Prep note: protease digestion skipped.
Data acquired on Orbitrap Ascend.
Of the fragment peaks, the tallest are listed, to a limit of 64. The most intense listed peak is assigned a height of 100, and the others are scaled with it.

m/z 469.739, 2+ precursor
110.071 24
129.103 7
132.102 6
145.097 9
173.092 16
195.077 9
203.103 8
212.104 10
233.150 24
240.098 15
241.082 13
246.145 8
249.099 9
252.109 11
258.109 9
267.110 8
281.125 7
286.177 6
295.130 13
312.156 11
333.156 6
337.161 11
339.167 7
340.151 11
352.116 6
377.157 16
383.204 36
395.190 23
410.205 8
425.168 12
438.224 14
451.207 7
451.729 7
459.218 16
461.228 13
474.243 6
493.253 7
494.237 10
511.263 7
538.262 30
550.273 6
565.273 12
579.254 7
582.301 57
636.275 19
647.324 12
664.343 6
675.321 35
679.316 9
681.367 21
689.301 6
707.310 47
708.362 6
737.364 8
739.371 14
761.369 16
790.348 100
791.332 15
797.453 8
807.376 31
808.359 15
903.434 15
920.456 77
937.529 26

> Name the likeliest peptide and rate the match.
- QEVAQHNL [confident]

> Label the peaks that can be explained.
{"110.071": "immonium H", "132.102": "y1", "240.098": "b2-H2O", "241.082": "b2-NH3", "246.145": "y2", "252.109": "internal-HN", "258.109": "b2", "337.161": "internal-AQH", "339.167": "b3-H2O", "340.151": "b3-NH3", "383.204": "y3", "395.190": "b7-H2O 2+", "410.205": "b4-H2O", "451.207": "internal-AQHN", "461.228": "precursor-NH3 2+", "493.253": "y4-H2O", "494.237": "y4-NH3", "511.263": "y4", "538.262": "b5-H2O", "565.273": "y5-NH3", "582.301": "y5", "664.343": "y6-NH3", "675.321": "b6-H2O", "681.367": "y6", "790.348": "b7-NH3", "807.376": "b7"}

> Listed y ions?
y1, y2, y3, y4, y5 and y6.

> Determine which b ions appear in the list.
b2 and b7.

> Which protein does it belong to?
Kinectin (KTN1, Q86UP2), residues 912 to 919.

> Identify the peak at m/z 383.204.
The ion observed at m/z 383.204 is y3. It represents the last 3 residues (HNL), charge 1+.